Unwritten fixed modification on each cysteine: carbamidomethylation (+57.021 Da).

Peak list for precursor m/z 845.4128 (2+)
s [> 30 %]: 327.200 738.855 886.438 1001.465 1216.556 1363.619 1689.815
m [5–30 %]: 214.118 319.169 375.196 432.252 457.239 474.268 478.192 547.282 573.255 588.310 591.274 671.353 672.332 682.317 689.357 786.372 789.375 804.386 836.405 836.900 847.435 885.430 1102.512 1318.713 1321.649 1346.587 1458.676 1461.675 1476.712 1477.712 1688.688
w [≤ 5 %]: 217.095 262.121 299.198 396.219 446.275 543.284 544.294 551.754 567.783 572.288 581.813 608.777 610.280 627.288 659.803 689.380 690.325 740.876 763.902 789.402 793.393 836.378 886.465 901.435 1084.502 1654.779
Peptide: NVIFNTDPQNDLSGR - very high
PTMs: none
Monoisotopic mass: 1688.8118 Da
Explained intensity: 80%
Backbone bonds with an ion: 11 of 14
Protein's organism: Caulobacter vibrioides
Fragment assignments:
886.438: y8
1689.815: p
327.200: b3
1363.619: y12
1001.465: y9
738.855: y13^2
1216.556: y11
804.386: b7
836.900: p-NH3^2
1458.676: b13
1346.587: y12-NH3
1102.512: y10
689.357: b6
319.169: y3
682.317: y12^2
474.268: b4
588.310: b5
672.332: b6-NH3
214.118: b2
547.282: y5
671.353: b6-H2O
478.192: internal FNTD
1476.712: y13
836.405: p-H2O^2
786.372: b7-H2O
432.252: y4
789.375: y7
457.239: b4-NH3
608.777: y11^2
446.275: a4
551.754: y10^2
901.435: b8
1084.502: y10-H2O

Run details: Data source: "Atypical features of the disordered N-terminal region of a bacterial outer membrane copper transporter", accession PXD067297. organism=Caulobacter vibrioides NA1000. Sample details: strain: NA1000; medium: PYE. Proteins were digested with trypsin. MS/MS acquired on timsTOF Pro.